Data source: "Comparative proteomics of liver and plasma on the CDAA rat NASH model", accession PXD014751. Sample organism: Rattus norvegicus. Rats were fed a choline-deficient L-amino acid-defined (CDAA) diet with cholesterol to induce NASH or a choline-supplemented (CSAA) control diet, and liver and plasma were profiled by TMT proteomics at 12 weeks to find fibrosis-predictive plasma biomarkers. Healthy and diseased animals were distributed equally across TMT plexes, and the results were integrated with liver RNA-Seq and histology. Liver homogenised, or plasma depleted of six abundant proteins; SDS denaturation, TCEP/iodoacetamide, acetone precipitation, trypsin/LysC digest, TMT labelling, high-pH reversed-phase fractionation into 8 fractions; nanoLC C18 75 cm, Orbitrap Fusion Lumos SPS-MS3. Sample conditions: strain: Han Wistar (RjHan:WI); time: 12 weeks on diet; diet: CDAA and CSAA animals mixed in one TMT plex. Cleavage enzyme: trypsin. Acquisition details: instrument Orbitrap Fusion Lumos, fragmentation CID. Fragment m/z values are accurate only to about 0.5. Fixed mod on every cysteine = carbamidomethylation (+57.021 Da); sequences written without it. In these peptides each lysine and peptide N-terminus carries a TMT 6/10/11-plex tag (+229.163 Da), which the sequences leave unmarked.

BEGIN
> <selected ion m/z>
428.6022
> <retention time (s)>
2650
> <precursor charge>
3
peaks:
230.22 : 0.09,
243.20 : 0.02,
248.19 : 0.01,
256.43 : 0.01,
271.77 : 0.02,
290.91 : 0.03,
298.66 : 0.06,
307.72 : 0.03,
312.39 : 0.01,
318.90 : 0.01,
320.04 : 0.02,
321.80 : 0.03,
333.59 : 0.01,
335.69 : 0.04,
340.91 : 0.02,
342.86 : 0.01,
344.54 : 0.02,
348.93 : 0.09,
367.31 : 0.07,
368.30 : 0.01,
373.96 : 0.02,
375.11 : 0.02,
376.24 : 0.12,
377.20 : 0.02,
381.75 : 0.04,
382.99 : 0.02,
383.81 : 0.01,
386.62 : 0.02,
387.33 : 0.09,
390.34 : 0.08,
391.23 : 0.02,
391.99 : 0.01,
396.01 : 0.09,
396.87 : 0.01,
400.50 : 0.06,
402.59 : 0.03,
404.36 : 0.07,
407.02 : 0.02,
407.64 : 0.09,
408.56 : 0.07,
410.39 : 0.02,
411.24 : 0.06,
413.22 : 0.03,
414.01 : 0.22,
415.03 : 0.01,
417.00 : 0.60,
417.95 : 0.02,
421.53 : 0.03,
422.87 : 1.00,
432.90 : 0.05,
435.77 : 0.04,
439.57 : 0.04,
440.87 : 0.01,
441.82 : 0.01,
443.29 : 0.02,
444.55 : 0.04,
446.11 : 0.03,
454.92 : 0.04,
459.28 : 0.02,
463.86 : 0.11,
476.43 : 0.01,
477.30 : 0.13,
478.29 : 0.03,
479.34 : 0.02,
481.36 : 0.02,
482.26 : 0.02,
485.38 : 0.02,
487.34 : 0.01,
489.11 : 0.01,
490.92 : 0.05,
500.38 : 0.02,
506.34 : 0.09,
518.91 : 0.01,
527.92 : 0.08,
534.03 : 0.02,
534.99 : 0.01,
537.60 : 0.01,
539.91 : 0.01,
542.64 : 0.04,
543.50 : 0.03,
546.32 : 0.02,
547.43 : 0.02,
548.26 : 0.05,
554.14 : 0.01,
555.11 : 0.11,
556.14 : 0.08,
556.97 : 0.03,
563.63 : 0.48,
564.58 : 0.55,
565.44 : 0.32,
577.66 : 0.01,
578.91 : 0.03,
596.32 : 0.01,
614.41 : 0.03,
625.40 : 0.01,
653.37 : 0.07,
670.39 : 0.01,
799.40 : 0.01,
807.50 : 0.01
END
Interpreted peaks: 376.24 = y1 | 377.20 = y1 M+1 | 404.36 = b5++ | 422.87 = precursor-H2O+++ | 454.92 = b6++ | 477.30 = y2 | 614.41 = y3
Candidate: VRGQHTK
Confidence: secure
Competing matches: none close
Modifications: only the fixed ones; Elemental formula: C50[13C]8H100N16[15N]2O14; Intensity explained: 22%; Bonds covered: 3 of 6; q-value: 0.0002; Residues the ladder does not order: V1-Q4